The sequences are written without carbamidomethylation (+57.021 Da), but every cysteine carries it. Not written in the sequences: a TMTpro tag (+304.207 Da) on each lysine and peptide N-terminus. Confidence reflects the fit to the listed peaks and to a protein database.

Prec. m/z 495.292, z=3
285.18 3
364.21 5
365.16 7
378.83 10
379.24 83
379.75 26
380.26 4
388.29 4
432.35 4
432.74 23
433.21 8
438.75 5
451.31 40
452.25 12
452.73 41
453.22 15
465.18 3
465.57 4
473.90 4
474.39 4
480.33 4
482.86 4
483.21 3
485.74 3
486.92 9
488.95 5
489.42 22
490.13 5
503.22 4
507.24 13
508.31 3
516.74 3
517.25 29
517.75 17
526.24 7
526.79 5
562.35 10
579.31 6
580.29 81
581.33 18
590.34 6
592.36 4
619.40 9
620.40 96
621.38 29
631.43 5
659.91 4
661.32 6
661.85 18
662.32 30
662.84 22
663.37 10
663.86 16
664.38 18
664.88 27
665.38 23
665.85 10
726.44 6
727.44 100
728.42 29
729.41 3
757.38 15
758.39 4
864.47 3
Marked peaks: 727.44 [y3] | 620.40 [b3] | 379.24 [b4++] | 580.29 [y2] | 452.73 [b5++] | 451.31 [y1] | 621.38 [b3 isotope] | 728.42 [y3 isotope] | 517.25 [b6++] | 432.74 [y4++] | 581.33 [y2 isotope] | 757.38 [b4] | 507.24 [b2] | 452.25 [y1 isotope] | 562.35 [y2-H2O] | 758.39 [b4 isotope] | 592.36 [a3] | 864.47 [y4]
Best hit: AMIHFEK, near certain, 99%
Modified residues: only the fixed ones
Formula: C56[13C]14H112N12[15N]4O16S
Calculated mass: 1482.8514 Da
Backbone bonds with an ion: 5 of 6
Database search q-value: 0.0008
Neutral mass: 1482.854 Da

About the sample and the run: This one is from Macaca mulatta. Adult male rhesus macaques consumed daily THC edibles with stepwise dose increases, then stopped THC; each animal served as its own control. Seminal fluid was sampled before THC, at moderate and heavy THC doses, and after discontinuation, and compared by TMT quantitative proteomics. Sample conditions: run type: fraction series; material: seminal fluid; mixed conditions: pre-THC, moderate THC, heavy THC and post-discontinuation samples plus pooled reference. enzyme=trypsin. For these measurements the instrument was Orbitrap Fusion. MS2 resolution: low (0.5 m/z tolerance).